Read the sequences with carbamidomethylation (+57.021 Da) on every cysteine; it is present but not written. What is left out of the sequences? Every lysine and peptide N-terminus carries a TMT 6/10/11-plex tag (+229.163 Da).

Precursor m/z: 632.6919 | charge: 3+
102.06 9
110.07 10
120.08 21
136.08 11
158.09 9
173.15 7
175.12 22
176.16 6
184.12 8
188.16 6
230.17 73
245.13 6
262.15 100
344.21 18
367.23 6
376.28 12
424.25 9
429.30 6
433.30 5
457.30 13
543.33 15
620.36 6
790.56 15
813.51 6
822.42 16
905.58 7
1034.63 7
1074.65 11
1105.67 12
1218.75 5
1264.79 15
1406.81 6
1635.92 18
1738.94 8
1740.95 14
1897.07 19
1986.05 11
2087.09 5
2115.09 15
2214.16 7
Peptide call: NLYSDLKNLDSR
Match confidence: 0.99
Calculated monoisotopic mass: 1895.0518 Da | Intensity explained: 52% | Bonds covered: 7 of 11 | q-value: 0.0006 | Source protein: All-trans-retinol 13,14-reductase (RETSAT, Q6NUM9) | Residues: 591-602 | Protein's organism: Homo sapiens | Residues whose order the peaks leave open: S4-D5, L6-N8, L9-D10
Interpreted peaks:
mz,ion
136.08,immonium Y
158.09,y1-NH3
175.12,y1
230.17,whole tag
245.13,y2-NH3
262.15,y2
344.21,b1
429.30,a2
457.30,b2
620.36,b3
822.42,b5
1074.65,y7
1406.81,b8

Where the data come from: The sample was obtained from Homo sapiens. Experimental condition: strain: iPSC line with NKX2-1 GFP and SFTPC tdTomato reporters; material: iPSC-derived alveolar epithelial type 2 cells; genotype: doxycycline-inducible KRAS G12D in AAVS1; extract: whole proteome; tmt mix: doxycycline vs vehicle. The digesting enzyme was trypsin. Run on Q Exactive HF-X. Fragment m/z values are singly charged equivalents where a charge could be assigned, and as recorded otherwise.